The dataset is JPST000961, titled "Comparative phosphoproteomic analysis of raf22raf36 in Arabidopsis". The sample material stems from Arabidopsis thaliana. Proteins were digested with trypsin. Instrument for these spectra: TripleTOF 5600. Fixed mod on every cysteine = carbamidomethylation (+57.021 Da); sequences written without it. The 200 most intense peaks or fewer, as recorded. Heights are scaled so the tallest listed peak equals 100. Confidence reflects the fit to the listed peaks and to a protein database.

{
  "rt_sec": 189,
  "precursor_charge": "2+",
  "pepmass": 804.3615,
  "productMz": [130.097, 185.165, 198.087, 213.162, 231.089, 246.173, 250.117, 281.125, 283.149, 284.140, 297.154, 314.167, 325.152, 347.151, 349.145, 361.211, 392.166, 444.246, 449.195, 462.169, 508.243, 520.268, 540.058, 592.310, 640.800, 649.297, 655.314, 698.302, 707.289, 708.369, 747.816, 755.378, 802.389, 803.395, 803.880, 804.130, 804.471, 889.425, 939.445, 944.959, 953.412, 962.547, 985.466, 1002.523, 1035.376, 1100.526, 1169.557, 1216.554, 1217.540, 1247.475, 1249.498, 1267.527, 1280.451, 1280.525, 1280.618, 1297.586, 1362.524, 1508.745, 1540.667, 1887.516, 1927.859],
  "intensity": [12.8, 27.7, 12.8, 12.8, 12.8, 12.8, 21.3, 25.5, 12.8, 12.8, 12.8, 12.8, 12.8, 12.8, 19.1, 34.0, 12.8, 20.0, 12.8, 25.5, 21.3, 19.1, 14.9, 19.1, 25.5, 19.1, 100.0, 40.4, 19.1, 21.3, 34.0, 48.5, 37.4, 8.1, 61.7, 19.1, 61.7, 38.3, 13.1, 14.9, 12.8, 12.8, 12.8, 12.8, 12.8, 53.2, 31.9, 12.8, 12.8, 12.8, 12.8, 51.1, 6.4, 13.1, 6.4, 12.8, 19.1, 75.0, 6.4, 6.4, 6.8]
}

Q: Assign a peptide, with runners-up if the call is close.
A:
* LVQS[Phospho]PNSFFM[Oxidation]DVK (99%)

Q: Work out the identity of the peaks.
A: 185.165 [a2]; 213.162 [b2]; 361.211 [y3]; 444.246 [y4-CH4SO]; 508.243 [y4]; 649.297 [y11-H3PO4++]; 655.314 [y5]; 698.302 [y11++]; 708.369 [b7-H3PO4]; 747.816 [y12++]; 755.378 [p-H3PO4++]; 802.389 [y6]; 803.395 [y6 13C]; 889.425 [y7]; 953.412 [b8]; 985.466 [y8-H2O]; 1002.523 [b9-H3PO4]; 1100.526 [y9]; 1169.557 [y10-H3PO4]; 1249.498 [y10-H2O]; 1267.527 [y10]; 1297.586 [y11-H3PO4]; 1362.524 [b11]